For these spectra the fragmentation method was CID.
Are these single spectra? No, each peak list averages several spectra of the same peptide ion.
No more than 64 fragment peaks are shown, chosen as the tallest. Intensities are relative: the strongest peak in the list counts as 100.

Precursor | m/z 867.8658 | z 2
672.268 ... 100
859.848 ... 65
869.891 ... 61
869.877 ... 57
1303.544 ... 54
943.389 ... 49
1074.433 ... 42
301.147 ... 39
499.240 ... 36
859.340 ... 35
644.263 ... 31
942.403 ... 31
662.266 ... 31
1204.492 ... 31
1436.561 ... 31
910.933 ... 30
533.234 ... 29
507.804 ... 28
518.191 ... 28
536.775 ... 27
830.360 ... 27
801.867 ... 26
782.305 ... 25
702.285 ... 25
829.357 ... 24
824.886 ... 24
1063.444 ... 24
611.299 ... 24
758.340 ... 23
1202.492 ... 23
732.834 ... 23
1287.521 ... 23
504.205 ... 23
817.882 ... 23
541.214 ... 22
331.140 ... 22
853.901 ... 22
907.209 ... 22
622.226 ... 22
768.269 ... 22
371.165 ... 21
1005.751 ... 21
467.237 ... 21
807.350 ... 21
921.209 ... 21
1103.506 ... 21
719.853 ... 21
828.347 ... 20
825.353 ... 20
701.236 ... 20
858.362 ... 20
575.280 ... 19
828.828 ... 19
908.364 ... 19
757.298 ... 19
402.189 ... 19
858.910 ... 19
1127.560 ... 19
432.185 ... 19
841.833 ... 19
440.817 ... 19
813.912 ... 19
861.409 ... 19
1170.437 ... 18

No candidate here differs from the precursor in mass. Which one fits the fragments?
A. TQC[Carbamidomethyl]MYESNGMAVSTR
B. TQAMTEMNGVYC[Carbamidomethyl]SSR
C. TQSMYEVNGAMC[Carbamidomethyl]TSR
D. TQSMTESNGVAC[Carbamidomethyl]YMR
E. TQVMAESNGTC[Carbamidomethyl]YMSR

B. Ion types: b and y; matched: 0 for A, 10 for B, 3 for C, 2 for D and 2 for E.

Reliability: 0.99
What each peak is: 672.268 is y5, 859.848 is precursor-NH3^2 M+1, 1303.544 is y11, 301.147 is b3, 859.340 is precursor-NH3^2, 644.263 is b6-H2O, 942.403 is y8, 662.266 is b6, 533.234 is b5, 1063.444 is b10, 1202.492 is y10, 331.140 is int(QAM), 828.347 is y7, 432.185 is b4